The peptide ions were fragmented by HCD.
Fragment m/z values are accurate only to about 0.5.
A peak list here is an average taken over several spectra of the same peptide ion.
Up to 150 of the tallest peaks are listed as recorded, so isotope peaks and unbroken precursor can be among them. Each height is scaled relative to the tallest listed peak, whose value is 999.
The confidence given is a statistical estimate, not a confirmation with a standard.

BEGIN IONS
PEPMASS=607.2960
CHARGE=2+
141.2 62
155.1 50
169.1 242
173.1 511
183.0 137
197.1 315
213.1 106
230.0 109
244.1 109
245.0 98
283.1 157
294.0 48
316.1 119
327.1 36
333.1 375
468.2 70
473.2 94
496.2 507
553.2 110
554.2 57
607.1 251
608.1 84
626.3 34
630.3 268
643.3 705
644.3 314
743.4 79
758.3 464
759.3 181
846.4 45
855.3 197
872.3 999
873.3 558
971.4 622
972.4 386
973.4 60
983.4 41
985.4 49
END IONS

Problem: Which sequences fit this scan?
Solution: ELVNDFYASR (very high, 99%)

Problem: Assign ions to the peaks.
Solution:
- 333.1: y3+
- 496.2: y4+
- 643.3: y5+
- 758.3: y6+
- 872.3: y7+
- 971.4: y8+
- 244.1: y2-H2O+
- 316.1: y3-NH3+
- 626.3: y5-NH3+
- 855.3: y7-NH3+
- 553.2: b5-H2O+
- 644.3: y5+ 13C
- 759.3: y6+ 13C
- 873.3: y7+ 13C
- 972.4: y8+ 13C

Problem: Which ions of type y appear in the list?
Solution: y3, y4, y5, y6, y7 and y8.

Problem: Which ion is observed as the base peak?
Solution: The m/z 872.3 peak is y7+, meaning the last 7 residues (NDFYASR), charge 1+.

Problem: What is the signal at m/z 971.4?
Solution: m/z 971.4 is identified as y8+, representing the last 8 residues (VNDFYASR), charge 1+.